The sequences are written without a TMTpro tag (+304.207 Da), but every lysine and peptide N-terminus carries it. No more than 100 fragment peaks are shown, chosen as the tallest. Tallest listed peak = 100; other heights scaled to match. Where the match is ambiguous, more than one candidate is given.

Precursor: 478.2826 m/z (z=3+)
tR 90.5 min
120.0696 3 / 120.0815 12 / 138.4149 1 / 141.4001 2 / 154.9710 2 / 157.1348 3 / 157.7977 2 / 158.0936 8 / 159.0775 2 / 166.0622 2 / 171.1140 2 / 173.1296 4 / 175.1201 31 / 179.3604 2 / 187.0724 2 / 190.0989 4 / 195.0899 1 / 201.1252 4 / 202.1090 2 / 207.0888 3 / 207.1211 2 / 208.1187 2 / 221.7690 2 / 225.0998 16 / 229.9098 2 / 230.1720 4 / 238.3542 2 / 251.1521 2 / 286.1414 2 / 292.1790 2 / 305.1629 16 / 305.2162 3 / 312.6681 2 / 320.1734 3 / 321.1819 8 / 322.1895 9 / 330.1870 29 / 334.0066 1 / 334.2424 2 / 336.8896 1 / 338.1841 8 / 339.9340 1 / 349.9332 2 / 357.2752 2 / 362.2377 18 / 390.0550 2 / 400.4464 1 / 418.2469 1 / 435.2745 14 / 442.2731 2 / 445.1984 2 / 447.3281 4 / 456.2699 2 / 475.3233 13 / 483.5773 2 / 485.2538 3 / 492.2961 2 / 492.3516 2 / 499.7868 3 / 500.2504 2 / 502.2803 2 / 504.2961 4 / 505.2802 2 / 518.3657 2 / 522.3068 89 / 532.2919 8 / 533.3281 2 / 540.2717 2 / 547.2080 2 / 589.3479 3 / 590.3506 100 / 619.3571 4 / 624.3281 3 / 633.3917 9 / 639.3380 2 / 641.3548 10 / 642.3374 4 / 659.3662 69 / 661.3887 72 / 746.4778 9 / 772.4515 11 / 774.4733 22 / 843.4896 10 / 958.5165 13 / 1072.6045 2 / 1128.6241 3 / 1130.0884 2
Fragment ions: 590.3506 is b3; 522.3068 is y4; 661.3887 is b4; 659.3662 is y5; 175.1201 is y1; 330.1870 is y5 2+; 774.4733 is b5; 362.2377 is b1; 305.1629 is y2-NH3; 225.0998 is HS internal; 435.2745 is y3; 475.3233 is b2; 958.5165 is y8; 120.0815 is imm(F); 772.4515 is y6; 843.4896 is y7; 641.3548 is y5-H2O; 322.1895 is y2; 633.3917 is a4; 746.4778 is a5; 321.1819 is y5-H2O 2+; 338.1841 is IHS internal; 158.0936 is y1-NH3; 201.1252 is SI internal; 447.3281 is a2; 173.1296 is SI-CO internal; 504.2961 is y4-H2O; 642.3374 is y5-NH3; 485.2538 is HSIF internal; 305.2162 is cleaved tag; 207.0888 is HS-H2O internal; 320.1734 is IHS-H2O internal; 499.7868 is b7 2+; 456.2699 is b6 2+; 334.2424 is a1; 505.2802 is y4-NH3; 187.0724 is DA internal; 251.1521 is IH internal; 159.0775 is DA-CO internal; 418.2469 is y3-NH3
Peptide matches:
1. GIDAIHSIFR [99%]
PTMs: only the fixed ones | Molecular formula: C59[13C]7H106N16[15N]2O17 | Mass error: +7.0 ppm | Share of listed intensity explained: 86% | Bond coverage: 9 of 9 | From protein: Bridge-like lipid transfer protein family member 3B (Bltp3b, A2RSJ4) | Position in protein: 1038-1047 | Neutral mass: 1431.826 Da | Stretches of unproven order: none

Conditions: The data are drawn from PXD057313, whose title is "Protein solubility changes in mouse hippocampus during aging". The sample material stems from Mus musculus. Sample conditions: run type: fraction series; material: hippocampus; fraction: 15. Protease: trypsin. The fragmentation method was HCD, and the measurements were made on Orbitrap Exploris 480.